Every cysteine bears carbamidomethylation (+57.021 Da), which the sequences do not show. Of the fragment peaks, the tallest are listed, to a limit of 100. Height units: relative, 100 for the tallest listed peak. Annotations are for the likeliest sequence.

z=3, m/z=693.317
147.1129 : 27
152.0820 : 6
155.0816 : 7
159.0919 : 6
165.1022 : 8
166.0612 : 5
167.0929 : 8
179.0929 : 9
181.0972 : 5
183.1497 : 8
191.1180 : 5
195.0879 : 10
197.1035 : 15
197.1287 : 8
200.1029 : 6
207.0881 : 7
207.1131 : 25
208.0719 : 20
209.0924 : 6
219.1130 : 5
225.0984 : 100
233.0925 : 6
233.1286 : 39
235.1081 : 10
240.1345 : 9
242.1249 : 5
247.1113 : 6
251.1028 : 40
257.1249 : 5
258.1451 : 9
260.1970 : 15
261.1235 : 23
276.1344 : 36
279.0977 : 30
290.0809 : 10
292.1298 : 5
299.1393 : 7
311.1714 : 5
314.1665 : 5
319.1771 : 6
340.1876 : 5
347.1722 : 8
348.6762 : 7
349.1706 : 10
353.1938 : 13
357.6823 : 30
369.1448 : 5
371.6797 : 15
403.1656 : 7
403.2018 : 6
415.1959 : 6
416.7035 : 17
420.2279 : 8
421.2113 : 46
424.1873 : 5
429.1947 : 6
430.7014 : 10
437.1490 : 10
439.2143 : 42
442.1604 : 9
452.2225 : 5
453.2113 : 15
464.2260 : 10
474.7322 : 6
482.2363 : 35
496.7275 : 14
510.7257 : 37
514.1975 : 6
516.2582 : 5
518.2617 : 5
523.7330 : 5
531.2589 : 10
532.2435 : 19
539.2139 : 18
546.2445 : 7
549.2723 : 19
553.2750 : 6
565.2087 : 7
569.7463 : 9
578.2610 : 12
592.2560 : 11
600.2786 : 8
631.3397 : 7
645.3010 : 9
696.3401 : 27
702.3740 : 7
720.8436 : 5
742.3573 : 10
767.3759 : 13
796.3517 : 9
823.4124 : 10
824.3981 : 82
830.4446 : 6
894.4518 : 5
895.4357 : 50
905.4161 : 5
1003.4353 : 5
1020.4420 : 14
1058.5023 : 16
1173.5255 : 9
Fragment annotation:
- y1, 147.1129
- y2, 260.1970
- y3, 420.2279
- y4, 549.2723
- y5, 696.3401
- y5^2, 348.6762
- y6, 767.3759
- y7, 824.3981
- y8, 895.4357
- y9, 1058.5023
- y10, 1173.5255
- b2, 225.0984
- b3, 353.1938
- b4, 482.2363
- b6, 742.3573
- b6^2, 371.6797
- b7, 905.4161
- b7^2, 453.2113
- b8, 1020.4420
- b8^2, 510.7257
- b9^2, 592.2560
- y3-NH3, 403.2018
- y4-H2O, 531.2589
- y4-NH3, 532.2435
- y10-H2O^2, 578.2610
- b2-H2O, 207.0881
- b4-H2O, 464.2260
- a2, 197.1035
- int(AF-CO), 191.1180
- int(AGA), 200.1029
- int(YA-CO), 207.1131
- int(AF), 219.1130
- int(PY-CO), 233.1286
- int(YA), 235.1081
- int(KE-H2O), 240.1345
- int(YD-CO), 251.1028
- int(KE), 258.1451
- int(PY), 261.1235
- int(GAF), 276.1344
- int(YD), 279.0977
- int(Q(+0.98)C), 290.0809
- int(YAG), 292.1298
- int(AGAF), 347.1722
- int(Q(+0.98)CL), 403.1656
- int(PYY), 424.1873
- int(FQ(+0.98)C), 437.1490
- int(YYD), 442.1604
- int(KEPY), 518.2617
- int(PYYD), 539.2139
Best candidate: SHKEPYYDYAGAFQ(+0.98)CLK
Chance of being right: 0.98
Chemical formula: C95H132N22O29S
Theoretical neutral mass: 2076.9251 Da
Backbone bonds with an ion: 14 of 16
Order not shown by the fragments: S1-H2, P5-Y6

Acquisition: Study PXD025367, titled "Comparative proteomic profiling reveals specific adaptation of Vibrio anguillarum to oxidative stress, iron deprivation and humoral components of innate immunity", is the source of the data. The sample: organism: Vibrio anguillarum. Peptides were produced with trypsin as the protease. Acquired on Q Exactive with HCD.